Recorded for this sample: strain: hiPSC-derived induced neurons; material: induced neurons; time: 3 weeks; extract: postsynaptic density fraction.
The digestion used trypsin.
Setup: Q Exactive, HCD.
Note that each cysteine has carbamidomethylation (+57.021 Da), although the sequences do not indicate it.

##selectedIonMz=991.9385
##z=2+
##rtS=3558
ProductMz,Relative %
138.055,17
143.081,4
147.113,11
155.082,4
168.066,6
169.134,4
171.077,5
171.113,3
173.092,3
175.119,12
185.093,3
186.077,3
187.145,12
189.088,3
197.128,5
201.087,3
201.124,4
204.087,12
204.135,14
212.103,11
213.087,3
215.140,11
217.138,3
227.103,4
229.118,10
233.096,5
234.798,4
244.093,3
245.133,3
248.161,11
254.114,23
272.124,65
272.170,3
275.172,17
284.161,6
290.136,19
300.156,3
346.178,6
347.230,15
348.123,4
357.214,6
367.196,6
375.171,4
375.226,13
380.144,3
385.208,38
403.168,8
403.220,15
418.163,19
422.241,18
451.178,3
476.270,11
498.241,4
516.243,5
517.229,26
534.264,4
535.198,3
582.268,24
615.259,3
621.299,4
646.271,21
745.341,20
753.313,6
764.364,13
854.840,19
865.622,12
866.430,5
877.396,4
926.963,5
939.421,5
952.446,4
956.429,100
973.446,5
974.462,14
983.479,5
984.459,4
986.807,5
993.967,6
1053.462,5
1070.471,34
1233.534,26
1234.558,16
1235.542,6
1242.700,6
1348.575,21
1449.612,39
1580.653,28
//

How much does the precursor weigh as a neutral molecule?
First m/z − 1.00728, then × 2: 1981.862 Da.

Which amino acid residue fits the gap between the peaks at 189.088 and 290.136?
They sit 101.048 apart, and that matches threonine (T) (residue mass 101.048).

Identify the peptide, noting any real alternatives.
TSTIMTDYNPNYCFAGK (99%)

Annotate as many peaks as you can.
y1+ 147.113, b2-H2O+ 171.077, TI-CO internal 187.145, b2+ 189.088, TI-H2O internal 197.128, y2+ 204.135, NP internal 212.103, TI internal 215.140, IM-CO internal 217.138, MT internal 233.096, IM internal 245.133, b3-H2O+ 272.124, y3+ 275.172, b3+ 290.136, TIM internal 346.178, MTD internal 348.123, a4+ 375.226, TDY internal 380.144, b4-H2O+ 385.208, b4+ 403.220, y4+ 422.241, b5+ 534.264, PNYC internal 535.198, y5+ 582.268, y6+ 745.341, y8+ 956.429, y9+ 1070.471, y10+ 1233.534, y11+ 1348.575, y12+ 1449.612, y13+ 1580.653